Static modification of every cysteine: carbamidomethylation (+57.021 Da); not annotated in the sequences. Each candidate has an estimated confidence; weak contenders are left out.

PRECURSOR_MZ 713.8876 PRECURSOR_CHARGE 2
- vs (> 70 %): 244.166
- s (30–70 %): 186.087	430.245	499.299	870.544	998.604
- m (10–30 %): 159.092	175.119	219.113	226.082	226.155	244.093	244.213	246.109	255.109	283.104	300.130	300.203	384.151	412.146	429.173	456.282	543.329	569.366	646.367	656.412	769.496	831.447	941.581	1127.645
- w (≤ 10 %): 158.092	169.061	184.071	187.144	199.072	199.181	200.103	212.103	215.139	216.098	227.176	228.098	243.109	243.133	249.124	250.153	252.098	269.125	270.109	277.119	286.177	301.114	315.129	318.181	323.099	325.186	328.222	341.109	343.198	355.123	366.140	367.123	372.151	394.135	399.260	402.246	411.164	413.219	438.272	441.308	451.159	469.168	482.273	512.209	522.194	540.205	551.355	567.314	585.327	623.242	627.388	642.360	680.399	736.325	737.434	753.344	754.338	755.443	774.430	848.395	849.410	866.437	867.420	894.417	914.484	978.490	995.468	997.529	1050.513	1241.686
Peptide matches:
1. GGANEGATLIIWPK	0.99
Elemental formula: C65H103N17O19
Calculated monoisotopic mass: 1425.7616 Da
Explained intensity: 59%
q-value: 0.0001
Measured neutral mass: 1425.761 Da
Ions assigned:
- 158.092: a3
- 159.092: W immonium
- 186.087: b3
- 187.144: int(TL-CO)
- 199.181: int(LI-CO)
- 215.139: int(TL)
- 216.098: int(NE-CO)
- 226.082: int(NE-H2O)
- 226.155: y2-H2O
- 227.176: int(LI)
- 243.109: int(GAN)
- 244.093: int(NE)
- 244.166: y2
- 283.104: b4-NH3
- 286.177: int(ATL)
- 300.130: b4
- 301.114: int(NEG)
- 315.129: int(ANE)
- 328.222: int(TLI)
- 343.198: int(GATL)
- 372.151: int(GANE)
- 399.260: int(ATLI)
- 411.164: b5-H2O
- 412.146: b5-NH3
- 413.219: y3-NH3
- 429.173: b5
- 430.245: y3
- 441.308: int(TLII)
- 469.168: b6-NH3
- 540.205: b7-NH3
- 543.329: y4
- 656.412: y5
- 754.338: b9-NH3
- 769.496: y6
- 866.437: b10-H2O
- 867.420: b10-NH3
- 870.544: y7
- 941.581: y8
- 997.529: b11
- 998.604: y9
- 1127.645: y10
- 1241.686: y11

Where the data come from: This one is from Entamoeba histolytica HM-1:IMSS. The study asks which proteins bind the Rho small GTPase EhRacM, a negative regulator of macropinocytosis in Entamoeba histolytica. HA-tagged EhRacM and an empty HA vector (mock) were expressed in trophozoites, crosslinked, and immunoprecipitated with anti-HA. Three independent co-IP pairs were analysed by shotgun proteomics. Recorded for this sample: strain: HM-1:IMSS; material: trophozoites; genotype: empty vector (pEhEx-HA mock); treatment: DSP crosslinking; medium: BIS medium; extract: anti-HA co-immunoprecipitation eluate. Proteins were cut into peptides with trypsin. Acquisition was done on Orbitrap Fusion Lumos.